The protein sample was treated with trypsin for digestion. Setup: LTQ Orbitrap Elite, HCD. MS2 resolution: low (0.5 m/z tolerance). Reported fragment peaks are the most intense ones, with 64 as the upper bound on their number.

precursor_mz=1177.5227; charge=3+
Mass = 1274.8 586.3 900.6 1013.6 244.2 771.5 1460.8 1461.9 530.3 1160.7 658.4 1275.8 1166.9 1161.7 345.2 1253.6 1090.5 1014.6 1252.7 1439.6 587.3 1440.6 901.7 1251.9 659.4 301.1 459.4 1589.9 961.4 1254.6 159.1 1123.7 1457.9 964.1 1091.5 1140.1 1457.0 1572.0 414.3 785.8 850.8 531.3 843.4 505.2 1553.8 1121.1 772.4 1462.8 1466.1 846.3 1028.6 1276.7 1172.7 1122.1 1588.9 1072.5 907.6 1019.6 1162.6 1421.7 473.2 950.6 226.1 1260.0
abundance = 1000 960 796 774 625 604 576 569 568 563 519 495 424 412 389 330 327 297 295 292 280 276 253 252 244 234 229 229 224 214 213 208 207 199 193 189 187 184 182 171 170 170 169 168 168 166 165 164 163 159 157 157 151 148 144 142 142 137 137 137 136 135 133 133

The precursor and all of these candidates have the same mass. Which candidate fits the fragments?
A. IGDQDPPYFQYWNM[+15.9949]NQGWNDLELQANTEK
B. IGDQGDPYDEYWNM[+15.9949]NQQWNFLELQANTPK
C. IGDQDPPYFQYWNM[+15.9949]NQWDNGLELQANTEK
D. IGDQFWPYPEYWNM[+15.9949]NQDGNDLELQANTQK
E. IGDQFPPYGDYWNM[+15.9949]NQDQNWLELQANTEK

Answer: B (IGDQGDPYDEYWNM[+15.9949]NQQWNFLELQANTPK). For the b and y ions, the match counts are 6 for A, 20 for B, 3 for C, 2 for D and 8 for E.

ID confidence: 0.99
Peak annotations: y2 244.2, y3 345.2, y4 459.4, y5 530.3, y6 658.4, y7 771.5, y8 900.6, y9 1013.6, y10 1160.7, y11 1274.8, y12 1460.8, y13 1588.9, b4 414.3, b6 586.3, b8 846.3, b9 961.4, b10 1090.5, b11 1253.6, b12 1439.6, b13 1553.8, y2-H2O 226.1, b10-H2O 1072.5, b12-H2O 1421.7, b14++ or y14-NH3++ 850.8, Imm-W 159.1, y5 isotope 531.3, b6 isotope 587.3, y6 isotope 659.4, y7 isotope 772.4, y8 isotope 901.7, y9 isotope 1014.6, b10 isotope 1091.5, y10 isotope 1161.7, b11 isotope 1254.6, y11 isotope 1275.8, b12 isotope 1440.6, y12 isotope 1461.9